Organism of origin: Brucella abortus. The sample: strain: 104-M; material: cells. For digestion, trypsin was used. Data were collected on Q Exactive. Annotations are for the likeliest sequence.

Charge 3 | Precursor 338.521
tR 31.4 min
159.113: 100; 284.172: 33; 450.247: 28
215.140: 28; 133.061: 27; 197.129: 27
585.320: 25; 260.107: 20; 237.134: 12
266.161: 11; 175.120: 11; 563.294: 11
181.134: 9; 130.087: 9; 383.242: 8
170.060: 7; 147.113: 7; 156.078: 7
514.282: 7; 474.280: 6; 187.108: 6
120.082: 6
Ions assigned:
* 147.11 = y1
* 284.17 = y2
* 383.24 = y3
* 514.28 = y4
* 585.32 = y5
* 187.11 = b2
* 130.09 = y1-NH3
* 266.16 = y2-H2O
* 159.11 = a2
* 237.13 = internal VH
Candidate sequences:
1. SVELAMVHK	0.99
PTMs: none; Elemental formula: C44H76N12O13S; Monoisotopic mass: 1012.5376 Da; Share of listed intensity explained: 54%; Backbone bonds with an ion: 6 of 8; Protein match: Aspartokinase (BruAb1_1850, Q57B20); Protein's organism: Brucella abortus; Neutral mass: 1012.541 Da